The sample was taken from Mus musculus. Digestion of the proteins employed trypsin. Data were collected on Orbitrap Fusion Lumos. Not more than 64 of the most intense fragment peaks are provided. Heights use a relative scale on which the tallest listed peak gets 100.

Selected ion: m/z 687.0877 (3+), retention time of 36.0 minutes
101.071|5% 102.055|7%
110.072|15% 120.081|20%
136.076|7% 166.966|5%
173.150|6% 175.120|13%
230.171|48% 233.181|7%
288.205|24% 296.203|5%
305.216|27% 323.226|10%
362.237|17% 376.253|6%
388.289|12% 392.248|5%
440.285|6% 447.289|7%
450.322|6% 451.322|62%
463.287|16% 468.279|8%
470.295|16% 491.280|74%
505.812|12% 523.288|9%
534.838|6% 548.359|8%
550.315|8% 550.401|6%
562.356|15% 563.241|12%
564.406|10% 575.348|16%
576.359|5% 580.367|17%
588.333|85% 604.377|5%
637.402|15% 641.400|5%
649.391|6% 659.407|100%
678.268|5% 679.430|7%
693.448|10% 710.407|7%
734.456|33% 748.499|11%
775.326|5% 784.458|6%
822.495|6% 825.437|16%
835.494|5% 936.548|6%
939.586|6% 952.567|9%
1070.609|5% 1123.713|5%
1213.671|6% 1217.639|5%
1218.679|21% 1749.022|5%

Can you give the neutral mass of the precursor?
Using (m/z − 1.00728) × 3, the mass is 2058.241 Da.

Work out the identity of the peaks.
451.322  y1 +K[TMTpro]
637.402  y2 +W
734.456  y3 +P
835.494  y4 +T
936.548  y5 +T
939.586  b3 +[TMTpro]-K[TMTpro]SD
470.295  b3²⁺
505.812  b4²⁺ +A
1123.713  b5 +L
562.356  b5²⁺
1218.679  y8-NH3
305.216  cleaved tag

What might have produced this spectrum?
[TMTpro]-K[TMTpro]SDALTTPWK[TMTpro] (0.98)

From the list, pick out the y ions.
y1, y2, y3, y4 and y5.

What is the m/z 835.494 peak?
m/z 835.494: y4, the last 4 residues (TPWK), charge 1+.

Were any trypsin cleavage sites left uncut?
The missed-cleavage count is 1, with no cut after K1.

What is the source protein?
Tyrosine-protein kinase JAK1 (Jak1, P52332), residues 681 to 690.